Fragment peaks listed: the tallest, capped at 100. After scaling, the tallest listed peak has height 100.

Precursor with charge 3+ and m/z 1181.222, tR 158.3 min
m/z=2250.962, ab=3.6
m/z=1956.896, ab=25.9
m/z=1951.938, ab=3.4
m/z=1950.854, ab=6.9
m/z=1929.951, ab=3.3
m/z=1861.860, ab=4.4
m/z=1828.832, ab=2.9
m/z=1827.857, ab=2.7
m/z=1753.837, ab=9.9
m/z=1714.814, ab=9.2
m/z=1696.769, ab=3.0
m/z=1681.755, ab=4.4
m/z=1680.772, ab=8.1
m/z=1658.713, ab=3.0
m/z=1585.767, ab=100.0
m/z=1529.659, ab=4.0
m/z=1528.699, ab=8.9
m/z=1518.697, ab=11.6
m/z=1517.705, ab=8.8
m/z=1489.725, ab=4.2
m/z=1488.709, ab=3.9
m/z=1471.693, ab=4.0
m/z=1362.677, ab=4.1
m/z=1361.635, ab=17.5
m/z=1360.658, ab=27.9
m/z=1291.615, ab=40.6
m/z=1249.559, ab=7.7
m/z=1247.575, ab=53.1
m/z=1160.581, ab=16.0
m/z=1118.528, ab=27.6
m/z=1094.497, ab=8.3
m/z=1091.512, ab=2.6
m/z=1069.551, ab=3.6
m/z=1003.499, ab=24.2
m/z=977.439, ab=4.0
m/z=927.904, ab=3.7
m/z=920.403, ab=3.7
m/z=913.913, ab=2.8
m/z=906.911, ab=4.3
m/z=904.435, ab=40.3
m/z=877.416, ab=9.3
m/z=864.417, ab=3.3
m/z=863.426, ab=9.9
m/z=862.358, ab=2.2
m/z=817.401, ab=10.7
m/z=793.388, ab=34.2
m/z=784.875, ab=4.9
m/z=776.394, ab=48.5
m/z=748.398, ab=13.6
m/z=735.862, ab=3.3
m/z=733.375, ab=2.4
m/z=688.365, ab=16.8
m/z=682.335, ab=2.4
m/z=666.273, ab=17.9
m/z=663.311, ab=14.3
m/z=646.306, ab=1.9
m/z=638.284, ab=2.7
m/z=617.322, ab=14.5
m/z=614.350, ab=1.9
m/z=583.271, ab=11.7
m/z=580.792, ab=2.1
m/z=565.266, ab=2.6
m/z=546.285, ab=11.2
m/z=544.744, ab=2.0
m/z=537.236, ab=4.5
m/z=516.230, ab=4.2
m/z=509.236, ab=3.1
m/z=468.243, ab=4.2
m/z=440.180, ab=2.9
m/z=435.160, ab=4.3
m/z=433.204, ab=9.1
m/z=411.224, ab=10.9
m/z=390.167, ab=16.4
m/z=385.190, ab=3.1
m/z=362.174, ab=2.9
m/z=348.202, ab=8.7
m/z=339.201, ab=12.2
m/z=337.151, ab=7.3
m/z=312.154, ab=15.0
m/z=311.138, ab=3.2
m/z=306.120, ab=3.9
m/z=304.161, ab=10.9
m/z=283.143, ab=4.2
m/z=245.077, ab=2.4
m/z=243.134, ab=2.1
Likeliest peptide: DIAEPHIPC[Propionamide]LMPEYFEPQIEDVSEAALEER
Estimated probability: 0.70
Observed mass: 3540.644 Da
Peak assignments:
int(IE) 243.134
int(ED) 245.077
int(YF-CO) 283.143
y2 304.161
int(YF) 311.138
int(PQI) 339.201
int(PHI) 348.202
int(IPC[Propionamide]) 385.190
int(PEY) 390.167
int(IAEP) 411.224
y3 433.204
int(EYF) 440.180
int(EPQI) 468.243
int(PC[Propionamide]LM) 516.230
int(PEYF) 537.236
y4 546.285
b10++ 580.792
int(PQIED) 583.271
y5 617.322
b11++ 646.306
b6 663.311
int(PEYFE) 666.273
int(PQIEDV) 682.335
y6 688.365
y13-H2O++ 735.862
a7 748.398
b7 776.394
y14-NH3++ 784.875
y14++ 793.388
y7 817.401
y8 904.435
y9 1003.499
b18++ 1091.512
y10 1118.528
b10 1160.581
y11 1247.575
b11 1291.615
y12 1360.658
y13-NH3 1471.693
y13 1488.709
a13 1489.725
b13 1517.705
b13 13C 1518.697
y14 1585.767
b14 1680.772
y15-H2O 1696.769
y15 1714.814
b15 1827.857
y16 1861.860
b16 1956.896

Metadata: The sample was obtained from Mus musculus. Anti-Anks3 immunoprecipitation with Protein G magnetic beads; SDS-PAGE, 75 kDa band excised, in-gel reduction, alkylation and trypsin digestion; nanoACQUITY C18 nanoLC, Orbitrap HCD MS/MS, label-free quantitation, triplicate injections. Sample details: strain: Pkd1 flox/flox; Pax8rtTA; TetOCre; material: primary kidney cell culture; extract: anti-Anks3 immunoprecipitate, 75 kDa gel band. The digesting enzyme was trypsin. Note that the instrument was Q Exactive Plus.